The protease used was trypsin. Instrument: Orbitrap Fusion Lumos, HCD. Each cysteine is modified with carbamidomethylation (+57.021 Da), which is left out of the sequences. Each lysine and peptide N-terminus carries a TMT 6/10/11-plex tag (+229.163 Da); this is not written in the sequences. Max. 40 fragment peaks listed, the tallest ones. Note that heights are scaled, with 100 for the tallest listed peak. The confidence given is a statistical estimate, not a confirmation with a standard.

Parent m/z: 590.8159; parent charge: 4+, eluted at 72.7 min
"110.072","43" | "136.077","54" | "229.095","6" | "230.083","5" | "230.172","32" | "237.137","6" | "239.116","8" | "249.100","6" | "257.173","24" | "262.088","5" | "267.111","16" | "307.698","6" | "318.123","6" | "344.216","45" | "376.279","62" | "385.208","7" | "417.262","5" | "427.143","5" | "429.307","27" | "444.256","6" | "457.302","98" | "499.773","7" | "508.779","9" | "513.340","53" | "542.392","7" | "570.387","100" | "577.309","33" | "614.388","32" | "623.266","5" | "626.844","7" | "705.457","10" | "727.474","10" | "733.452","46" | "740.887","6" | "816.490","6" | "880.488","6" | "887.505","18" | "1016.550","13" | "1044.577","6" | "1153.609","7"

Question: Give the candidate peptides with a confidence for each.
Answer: NILYM[Oxidation]NNVHECLTHK (0.99)

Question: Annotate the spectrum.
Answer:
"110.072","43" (immonium H) | "136.077","54" (immonium Y) | "229.095","6" (int. NN) | "230.083","5" (unknown) | "230.172","32" (tag ion) | "237.137","6" (int. VH) | "239.116","8" (int. TH) | "249.100","6" (int. HE-18) | "257.173","24" (y2^2+) | "262.088","5" (int. M[Oxidation]N) | "267.111","16" (int. HE) | "307.698","6" (y3^2+) | "318.123","6" (unknown) | "344.216","45" (b1) | "376.279","62" (y1) | "385.208","7" (y7^3+) | "417.262","5" (unknown) | "427.143","5" (int. HEC) | "429.307","27" (a2) | "444.256","6" (y5^2+) | "457.302","98" (b2) | "499.773","7" (y6-18^2+) | "508.779","9" (y6^2+) | "513.340","53" (y2) | "542.392","7" (a3) | "570.387","100" (b3) | "577.309","33" (y7^2+) | "614.388","32" (y3) | "623.266","5" (unknown) | "626.844","7" (y8^2+) | "705.457","10" (a4) | "727.474","10" (y4) | "733.452","46" (b4) | "740.887","6" (y10^2+) | "816.490","6" (b5-64) | "880.488","6" (b5) | "887.505","18" (y5) | "1016.550","13" (y6) | "1044.577","6" (b7-64) | "1153.609","7" (y7)

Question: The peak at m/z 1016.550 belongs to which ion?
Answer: The ion observed at m/z 1016.550 is y6. It represents the last 6 residues (ECLTHK), charge 1+.

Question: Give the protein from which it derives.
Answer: Glycosyl transferase family 2 (Dhaf_4188, B8FTV3), residues 137 to 151.

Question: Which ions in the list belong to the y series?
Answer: y1, y2, y3, y4, y5, y6, y7, y8 and y10.

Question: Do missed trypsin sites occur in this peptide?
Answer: It has none.